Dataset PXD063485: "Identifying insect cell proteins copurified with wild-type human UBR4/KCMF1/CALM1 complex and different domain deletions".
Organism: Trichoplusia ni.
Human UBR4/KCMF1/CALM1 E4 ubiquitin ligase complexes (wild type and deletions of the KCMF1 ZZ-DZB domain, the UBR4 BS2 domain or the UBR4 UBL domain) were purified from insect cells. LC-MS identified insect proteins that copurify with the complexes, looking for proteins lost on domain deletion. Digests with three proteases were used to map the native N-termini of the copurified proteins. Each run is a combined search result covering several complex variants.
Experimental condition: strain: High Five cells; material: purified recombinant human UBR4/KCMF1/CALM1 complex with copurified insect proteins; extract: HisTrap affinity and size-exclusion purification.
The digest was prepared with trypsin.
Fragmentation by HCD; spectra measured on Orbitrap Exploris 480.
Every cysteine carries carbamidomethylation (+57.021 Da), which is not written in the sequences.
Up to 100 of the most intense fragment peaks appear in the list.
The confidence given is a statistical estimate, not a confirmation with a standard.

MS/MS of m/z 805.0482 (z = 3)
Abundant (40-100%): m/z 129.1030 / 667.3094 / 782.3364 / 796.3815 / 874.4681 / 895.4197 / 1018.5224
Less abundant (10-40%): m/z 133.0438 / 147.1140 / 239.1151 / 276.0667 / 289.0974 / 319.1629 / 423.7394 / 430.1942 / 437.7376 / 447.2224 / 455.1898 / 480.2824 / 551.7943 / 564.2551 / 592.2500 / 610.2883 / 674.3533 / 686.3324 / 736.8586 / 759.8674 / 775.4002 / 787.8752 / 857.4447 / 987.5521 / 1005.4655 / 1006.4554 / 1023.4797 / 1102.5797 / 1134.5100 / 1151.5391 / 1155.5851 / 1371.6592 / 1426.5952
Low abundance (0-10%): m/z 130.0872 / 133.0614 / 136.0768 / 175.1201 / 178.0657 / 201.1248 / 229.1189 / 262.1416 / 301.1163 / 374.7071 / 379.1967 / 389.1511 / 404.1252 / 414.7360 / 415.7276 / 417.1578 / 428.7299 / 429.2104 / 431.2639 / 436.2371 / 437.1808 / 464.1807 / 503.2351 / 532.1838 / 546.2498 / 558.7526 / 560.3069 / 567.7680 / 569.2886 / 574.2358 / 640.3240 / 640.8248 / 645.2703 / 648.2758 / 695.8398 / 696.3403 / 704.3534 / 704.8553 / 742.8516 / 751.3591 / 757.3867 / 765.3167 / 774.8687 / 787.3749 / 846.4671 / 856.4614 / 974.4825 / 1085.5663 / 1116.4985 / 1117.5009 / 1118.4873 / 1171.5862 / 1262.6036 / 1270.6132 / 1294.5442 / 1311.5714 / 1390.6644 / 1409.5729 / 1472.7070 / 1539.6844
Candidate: KSSKNETVIDCQQIDGYQGDK (firm)
Modifications: only the fixed ones
Molecular formula: C99H161N29O39S
Calculated mass: 2412.1227 Da
Error: +0.0 ppm
Residues whose order the peaks leave open: K1-K4, N5-E6
Matched peaks: 129.10 (y1-H2O); 130.09 (y1-NH3); 133.04 (imm C(cam)); 136.08 (imm Y); 147.11 (y1); 201.12 (int TV); 229.12 (int ID); 262.14 (y2); 276.07 (int DC); 289.10 (int CQ); 301.12 (int QGD); 319.16 (y3); 379.20 (b7-H2O^2); 389.15 (int IDC); 404.13 (int DCQ); 417.16 (int CQQ); 428.73 (b8-H2O^2); 429.21 (y4-H2O); 430.19 (y4-NH3); 431.26 (b4); 437.74 (b8^2); 447.22 (y4); 464.18 (int DGYQ); 503.24 (y9-H2O^2); 532.18 (int DCQQ); 551.79 (b10^2); 610.29 (y5); 667.31 (y6); 674.35 (b6); 695.84 (b12^2); 696.34 (b12^2+i); 751.36 (b13-NH3^2); 757.39 (b7-H2O); 759.87 (b13^2); 765.32 (y7-NH3); 775.40 (b7); 782.34 (y7); 846.47 (a8); 856.46 (b8-H2O); 857.44 (b8-NH3); 874.47 (b8); 895.42 (y8); 987.55 (b9); 1005.47 (y9-H2O); 1006.46 (y9-NH3); 1023.48 (y9); 1102.58 (b10); 1134.51 (y10-NH3); 1151.54 (y10); 1262.60 (b11); 1294.54 (y11-NH3); 1311.57 (y11); 1390.66 (b12); 1409.57 (y12-NH3); 1426.60 (y12); 1539.68 (y13)